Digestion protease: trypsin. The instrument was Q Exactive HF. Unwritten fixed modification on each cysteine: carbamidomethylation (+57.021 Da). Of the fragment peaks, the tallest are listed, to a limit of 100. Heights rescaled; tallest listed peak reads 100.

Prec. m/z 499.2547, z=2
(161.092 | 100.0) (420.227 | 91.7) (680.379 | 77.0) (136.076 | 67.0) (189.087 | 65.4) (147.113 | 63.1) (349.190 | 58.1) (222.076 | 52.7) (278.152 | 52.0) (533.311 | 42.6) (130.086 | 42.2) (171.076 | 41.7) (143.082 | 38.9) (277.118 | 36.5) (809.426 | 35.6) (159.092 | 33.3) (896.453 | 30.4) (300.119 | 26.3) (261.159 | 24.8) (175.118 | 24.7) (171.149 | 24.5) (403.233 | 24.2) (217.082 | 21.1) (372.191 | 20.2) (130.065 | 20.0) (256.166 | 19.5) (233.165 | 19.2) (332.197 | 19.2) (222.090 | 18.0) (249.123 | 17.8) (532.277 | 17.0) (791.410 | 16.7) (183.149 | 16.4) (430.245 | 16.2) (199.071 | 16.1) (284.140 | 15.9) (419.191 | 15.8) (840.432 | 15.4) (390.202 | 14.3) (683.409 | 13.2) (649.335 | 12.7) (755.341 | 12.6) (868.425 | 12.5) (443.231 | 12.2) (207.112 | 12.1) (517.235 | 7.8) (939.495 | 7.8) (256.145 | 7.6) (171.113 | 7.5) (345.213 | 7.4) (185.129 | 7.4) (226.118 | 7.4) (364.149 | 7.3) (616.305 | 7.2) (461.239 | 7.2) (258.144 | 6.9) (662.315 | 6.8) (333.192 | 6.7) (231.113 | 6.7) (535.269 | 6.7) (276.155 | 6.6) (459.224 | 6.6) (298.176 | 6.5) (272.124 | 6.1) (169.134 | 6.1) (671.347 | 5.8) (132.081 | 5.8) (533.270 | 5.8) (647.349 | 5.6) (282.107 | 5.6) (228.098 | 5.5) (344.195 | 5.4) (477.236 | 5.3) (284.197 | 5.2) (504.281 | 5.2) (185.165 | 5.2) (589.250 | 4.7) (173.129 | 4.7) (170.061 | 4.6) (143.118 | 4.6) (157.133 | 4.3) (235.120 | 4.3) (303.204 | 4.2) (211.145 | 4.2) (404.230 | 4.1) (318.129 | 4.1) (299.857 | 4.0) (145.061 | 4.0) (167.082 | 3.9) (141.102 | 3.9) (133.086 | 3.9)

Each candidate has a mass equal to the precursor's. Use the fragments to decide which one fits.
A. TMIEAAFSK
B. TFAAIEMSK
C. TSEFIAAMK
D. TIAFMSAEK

Option C. Matched b and y ion counts: 2 for A, 4 for B, 10 for C and 3 for D.

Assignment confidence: high
Annotation: [(161.092, "a2"), (420.227, "y4"), (680.379, "y6"), (189.087, "b2"), (147.113, "y1"), (349.190, "y3"), (278.152, "y2"), (533.311, "y5"), (130.086, "y1-NH3"), (171.076, "b2-H2O"), (143.082, "AA internal"), (277.118, "EF internal"), (809.426, "y7"), (896.453, "y8"), (300.119, "b3-H2O"), (261.159, "FI internal"), (403.233, "FIAA internal"), (217.082, "SE internal"), (372.191, "EFI-H2O internal"), (256.166, "IAA internal"), (233.165, "FI-CO internal"), (332.197, "FIA internal"), (249.123, "EF-CO internal"), (791.410, "y7-H2O"), (199.071, "SE-H2O internal"), (390.202, "EFI internal"), (185.129, "IA internal"), (364.149, "SEF internal"), (461.239, "EFIA internal"), (477.236, "SEFI internal"), (157.133, "IA-CO internal"), (318.129, "b3")]